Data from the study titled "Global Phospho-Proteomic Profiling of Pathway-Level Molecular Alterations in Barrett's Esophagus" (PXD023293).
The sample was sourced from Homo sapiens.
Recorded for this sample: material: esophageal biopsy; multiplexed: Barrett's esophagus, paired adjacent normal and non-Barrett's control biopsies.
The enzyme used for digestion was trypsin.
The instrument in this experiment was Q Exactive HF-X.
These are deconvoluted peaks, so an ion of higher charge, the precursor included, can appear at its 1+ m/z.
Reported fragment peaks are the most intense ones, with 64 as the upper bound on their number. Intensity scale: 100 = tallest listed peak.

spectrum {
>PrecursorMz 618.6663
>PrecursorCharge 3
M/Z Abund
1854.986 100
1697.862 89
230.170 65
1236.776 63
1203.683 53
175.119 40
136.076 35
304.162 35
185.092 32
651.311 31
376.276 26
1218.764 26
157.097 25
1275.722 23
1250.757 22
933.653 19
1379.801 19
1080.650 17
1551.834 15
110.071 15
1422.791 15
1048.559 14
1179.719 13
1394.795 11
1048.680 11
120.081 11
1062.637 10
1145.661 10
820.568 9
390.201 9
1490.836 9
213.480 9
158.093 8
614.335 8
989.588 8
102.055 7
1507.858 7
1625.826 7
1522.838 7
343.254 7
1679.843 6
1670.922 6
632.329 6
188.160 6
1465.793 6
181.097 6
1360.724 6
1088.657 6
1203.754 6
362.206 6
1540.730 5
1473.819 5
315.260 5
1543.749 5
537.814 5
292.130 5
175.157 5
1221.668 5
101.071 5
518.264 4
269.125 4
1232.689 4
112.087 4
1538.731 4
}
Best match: (+229.16)-C(+57.02)LEK(+229.16)VDAFEER - 0.99
PTMs: a TMT 6/10/11-plex tag on the N-terminus, carbamidomethylation on C1 and a TMT 6/10/11-plex tag on K4; Calculated mass: 1852.9759 Da; Intensity explained: 27%; Bonds covered: 7 of 10; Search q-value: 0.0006; From protein: Thiopurine S-methyltransferase (TPMT, P51580); Organism: Homo sapiens; Precursor neutral mass: 1852.977 Da; Stretches of unproven order: L2-E3, A7-E9
Matched peaks: 102.055 = imm E, 112.087 = imm R-NH3, 120.081 = imm F, 158.093 = y1-NH3, 175.119 = y1, 230.170 = tag ion, 304.162 = y2, 362.206 = a1, 390.201 = b1, 632.329 = b3, 651.311 = y5, 989.588 = b4, 1088.657 = b5, 1203.683 = b6